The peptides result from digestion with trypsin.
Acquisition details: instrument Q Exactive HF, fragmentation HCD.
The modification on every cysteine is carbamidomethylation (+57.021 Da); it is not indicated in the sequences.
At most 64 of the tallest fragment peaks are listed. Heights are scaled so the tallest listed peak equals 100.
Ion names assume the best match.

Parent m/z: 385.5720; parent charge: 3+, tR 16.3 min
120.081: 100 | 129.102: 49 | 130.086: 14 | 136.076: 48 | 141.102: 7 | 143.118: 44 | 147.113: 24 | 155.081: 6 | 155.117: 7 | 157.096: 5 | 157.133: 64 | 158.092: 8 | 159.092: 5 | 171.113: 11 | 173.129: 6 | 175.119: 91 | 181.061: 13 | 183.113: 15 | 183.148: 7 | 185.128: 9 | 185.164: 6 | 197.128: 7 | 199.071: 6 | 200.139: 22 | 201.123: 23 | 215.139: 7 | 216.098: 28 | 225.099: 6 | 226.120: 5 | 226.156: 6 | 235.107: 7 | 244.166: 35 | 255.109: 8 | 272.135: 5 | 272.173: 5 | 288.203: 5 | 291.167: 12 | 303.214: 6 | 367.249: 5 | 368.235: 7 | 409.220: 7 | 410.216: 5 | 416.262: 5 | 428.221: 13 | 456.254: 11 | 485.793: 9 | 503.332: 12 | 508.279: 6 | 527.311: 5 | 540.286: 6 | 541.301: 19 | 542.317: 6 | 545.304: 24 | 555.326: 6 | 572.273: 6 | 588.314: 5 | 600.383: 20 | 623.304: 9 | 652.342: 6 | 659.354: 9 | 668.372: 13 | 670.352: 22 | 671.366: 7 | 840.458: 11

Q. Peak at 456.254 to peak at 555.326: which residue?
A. Gap: 99.072 | Match: valine (V) | Residue mass: 99.068

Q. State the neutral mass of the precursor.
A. It is 1153.694 Da, since (m/z − 1.00728) × 3 gives that value.

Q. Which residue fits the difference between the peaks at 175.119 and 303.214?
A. Between the peaks lies a gap of 128.095, matching lysine (K), for which the residue mass is 128.095.

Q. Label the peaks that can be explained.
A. 175.119: y1, 157.133: a2, 200.139: y3-NH3 2+, 600.383: y5, 503.332: y4, 456.254: b4, 485.793: y8 2+, 185.128: b2, 158.092: y1-NH3, 303.214: y2, 555.326: b5

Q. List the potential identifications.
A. AIDRVPSLKR (firm)

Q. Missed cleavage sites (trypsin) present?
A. Missed cleavage count: 2; located after R4 and K9.

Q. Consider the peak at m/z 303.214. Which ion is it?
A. Ion y2 is the peak at m/z 303.214: the last 2 residues (KR), charge 1+.